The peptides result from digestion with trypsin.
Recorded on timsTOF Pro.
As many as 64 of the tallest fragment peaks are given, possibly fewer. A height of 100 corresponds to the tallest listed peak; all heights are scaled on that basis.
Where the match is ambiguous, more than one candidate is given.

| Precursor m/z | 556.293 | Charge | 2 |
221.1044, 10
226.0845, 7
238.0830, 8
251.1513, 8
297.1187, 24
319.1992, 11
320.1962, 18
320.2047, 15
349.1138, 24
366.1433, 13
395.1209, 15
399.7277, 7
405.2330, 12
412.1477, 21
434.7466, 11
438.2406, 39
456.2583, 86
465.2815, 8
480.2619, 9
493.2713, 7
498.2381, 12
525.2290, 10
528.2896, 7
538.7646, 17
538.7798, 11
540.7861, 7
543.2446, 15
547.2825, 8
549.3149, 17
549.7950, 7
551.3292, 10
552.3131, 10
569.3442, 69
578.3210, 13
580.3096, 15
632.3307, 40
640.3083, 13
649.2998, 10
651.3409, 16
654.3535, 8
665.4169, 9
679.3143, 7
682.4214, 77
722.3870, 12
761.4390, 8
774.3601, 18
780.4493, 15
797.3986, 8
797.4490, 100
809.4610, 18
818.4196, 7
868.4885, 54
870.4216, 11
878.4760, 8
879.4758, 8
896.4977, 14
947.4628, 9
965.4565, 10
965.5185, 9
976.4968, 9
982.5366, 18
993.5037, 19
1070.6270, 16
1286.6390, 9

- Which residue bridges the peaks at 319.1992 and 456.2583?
  The distance between the peaks is 137.0591, which fits the residue mass of histidine (H), 137.0589.

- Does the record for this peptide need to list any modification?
  The answer is no.

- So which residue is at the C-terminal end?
  K = lysine.

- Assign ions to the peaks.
  319.1992 [y3 +TAK] | 456.2583 [y4 +H] | 569.3442 [y5 +I] | 682.4214 [y6 +L] | 797.4490 [y7 +D] | 868.4885 [y8 +A] | 434.7466 [y8^2+] | 982.5366 [y9 +N] | 543.2446 [b5] | 965.4565 [b9] | 438.2406 [y4-H2O] | 551.3292 [y5-H2O] | 552.3131 [y5-NH3] | 965.5185 [y9-NH3] | 226.0845 [b2-H2O] | 297.1187 [b3-H2O] | 412.1477 [b4-H2O] | 525.2290 [b5-H2O] | 947.4628 [b9-H2O] | 547.2825 [prec-H2O^2+] | 251.1513 [internal IH] | 465.2815 [internal LIHT]

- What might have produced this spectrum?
  ENADLIHTAK - 99%

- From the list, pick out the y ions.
  y3, y4, y5, y6, y7, y8 and y9.

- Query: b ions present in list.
  b5 and b9.

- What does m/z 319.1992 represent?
  Assignment for m/z 319.1992: y3, i.e. the last 3 residues (TAK), charge 1+.

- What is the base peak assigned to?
  m/z 797.4490 is identified as y7, representing the last 7 residues (DLIHTAK), charge 1+.